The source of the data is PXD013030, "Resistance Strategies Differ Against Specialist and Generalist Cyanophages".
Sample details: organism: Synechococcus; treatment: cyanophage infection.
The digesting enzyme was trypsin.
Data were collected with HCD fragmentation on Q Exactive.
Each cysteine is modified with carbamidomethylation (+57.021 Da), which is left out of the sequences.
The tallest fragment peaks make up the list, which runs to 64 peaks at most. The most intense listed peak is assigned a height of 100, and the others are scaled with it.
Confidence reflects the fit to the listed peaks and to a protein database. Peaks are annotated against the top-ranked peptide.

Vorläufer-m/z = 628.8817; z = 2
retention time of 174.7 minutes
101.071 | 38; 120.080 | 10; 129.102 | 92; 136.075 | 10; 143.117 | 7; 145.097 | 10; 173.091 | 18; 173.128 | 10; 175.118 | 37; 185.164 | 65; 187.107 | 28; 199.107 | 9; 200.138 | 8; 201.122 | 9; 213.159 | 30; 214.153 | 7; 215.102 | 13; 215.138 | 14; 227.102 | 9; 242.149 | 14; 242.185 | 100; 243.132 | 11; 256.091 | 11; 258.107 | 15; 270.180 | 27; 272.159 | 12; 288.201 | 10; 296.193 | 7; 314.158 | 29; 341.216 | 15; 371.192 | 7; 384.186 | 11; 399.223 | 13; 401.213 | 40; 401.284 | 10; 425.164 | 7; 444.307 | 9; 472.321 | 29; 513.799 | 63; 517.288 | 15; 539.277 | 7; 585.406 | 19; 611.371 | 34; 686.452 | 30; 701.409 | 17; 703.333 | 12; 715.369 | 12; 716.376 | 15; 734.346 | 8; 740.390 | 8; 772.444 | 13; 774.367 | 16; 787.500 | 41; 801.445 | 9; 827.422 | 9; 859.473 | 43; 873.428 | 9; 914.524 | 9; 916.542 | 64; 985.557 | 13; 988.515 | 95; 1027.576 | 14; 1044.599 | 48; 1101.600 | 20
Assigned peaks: y(1) = 175.118, y(2) = 288.201, y(3) = 401.284, y(4) = 472.321, y(5) = 585.406, y(6) = 686.452, y(7) = 787.500, y(8) = 916.542, y(9) = 1044.599, b(2) = 213.159, b(3) = 341.216, y(9)-NH3 = 1027.576, y(9)-H2O++ = 513.799, a(2) = 185.164, internal LQE = 371.192, imm(Q) = 101.071
Best candidate: VLQETTLALLR
Assignment confidence: near certain
Alternatives: none close
Calculated mass: 1255.7500 Da; Mass error: -0.9 ppm; Explained intensity: 36%; Bonds covered: 9 of 10; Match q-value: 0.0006; Precursor neutral mass: 1255.749 Da